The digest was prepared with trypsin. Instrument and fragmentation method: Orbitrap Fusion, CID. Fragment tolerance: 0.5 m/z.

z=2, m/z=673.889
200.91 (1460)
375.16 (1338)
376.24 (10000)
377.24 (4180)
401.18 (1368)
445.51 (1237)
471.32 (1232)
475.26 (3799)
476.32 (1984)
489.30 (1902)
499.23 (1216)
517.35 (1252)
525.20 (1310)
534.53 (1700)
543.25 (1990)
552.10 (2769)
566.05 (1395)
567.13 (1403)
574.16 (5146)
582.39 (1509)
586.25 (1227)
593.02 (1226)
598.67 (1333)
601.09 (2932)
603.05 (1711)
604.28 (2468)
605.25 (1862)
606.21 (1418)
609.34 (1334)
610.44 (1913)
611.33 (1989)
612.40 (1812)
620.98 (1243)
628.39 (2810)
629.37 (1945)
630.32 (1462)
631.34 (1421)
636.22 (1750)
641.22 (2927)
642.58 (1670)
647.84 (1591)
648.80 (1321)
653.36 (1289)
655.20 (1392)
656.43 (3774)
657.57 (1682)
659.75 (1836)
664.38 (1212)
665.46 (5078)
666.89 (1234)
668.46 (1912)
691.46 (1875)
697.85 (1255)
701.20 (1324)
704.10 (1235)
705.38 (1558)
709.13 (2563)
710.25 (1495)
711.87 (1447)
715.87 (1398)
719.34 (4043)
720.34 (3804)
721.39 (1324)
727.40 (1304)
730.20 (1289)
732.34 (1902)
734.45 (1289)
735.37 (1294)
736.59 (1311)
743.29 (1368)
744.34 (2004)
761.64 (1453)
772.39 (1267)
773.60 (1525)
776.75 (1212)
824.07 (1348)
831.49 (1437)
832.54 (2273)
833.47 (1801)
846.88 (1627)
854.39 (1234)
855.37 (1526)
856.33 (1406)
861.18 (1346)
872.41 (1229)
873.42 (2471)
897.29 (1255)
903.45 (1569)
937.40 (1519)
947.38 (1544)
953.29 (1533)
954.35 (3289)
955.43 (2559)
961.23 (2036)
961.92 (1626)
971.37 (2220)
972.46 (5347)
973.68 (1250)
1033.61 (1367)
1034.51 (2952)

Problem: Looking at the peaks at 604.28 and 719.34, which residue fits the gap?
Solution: Measured gap 115.06 versus residue mass 115.03: a match to aspartate (D).

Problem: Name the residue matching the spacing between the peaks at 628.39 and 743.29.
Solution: gap=114.90; residue=aspartate (D); residue mass=115.03

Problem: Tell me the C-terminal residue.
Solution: Lysine, written K.

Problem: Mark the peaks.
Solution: 376.24 = y1 +K[TMT6plex]; 475.26 = y2 +V; 604.28 = y3 +E; 719.34 = y4 +D; 574.16 = y8++; 401.18 = b4; 628.39 = b6 +NL; 743.29 = b7 +D; 872.41 = b8 +E; 971.37 = b9 +V; 854.39 = b8-H2O; 855.37 = b8-NH3

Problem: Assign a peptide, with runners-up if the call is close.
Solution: SLLSNLDEVK[TMT6plex] (confidence 0.99)

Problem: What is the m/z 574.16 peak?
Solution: The peak at m/z 574.16 is the ion y8++, which here means the last 8 residues (LSNLDEVK), charge 2+.